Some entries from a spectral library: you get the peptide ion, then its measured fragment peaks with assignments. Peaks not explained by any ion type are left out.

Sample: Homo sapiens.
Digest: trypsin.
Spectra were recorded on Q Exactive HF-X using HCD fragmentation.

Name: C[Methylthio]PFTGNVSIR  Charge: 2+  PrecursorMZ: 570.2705
m=120.081 h=62 immonium F
m=175.119 h=20 y1
m=219.063 h=34 a2
m=247.057 h=28 b2
m=394.125 h=16 b3
m=486.770 h=21 y9-H2O²⁺
m=495.771 h=29 y9²⁺
m=645.366 h=72 y6
m=746.417 h=100 y7
m=893.482 h=68 y8
Assignment confidence: 99%

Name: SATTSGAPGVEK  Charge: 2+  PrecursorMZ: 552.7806
m=131.081 h=45 a2
m=147.113 h=37 y1
m=159.076 h=36 b2
m=529.301 h=100 y5
m=657.359 h=39 y7
m=744.387 h=67 y8
m=845.442 h=36 y9
m=946.476 h=18 y10
Assignment confidence: 99%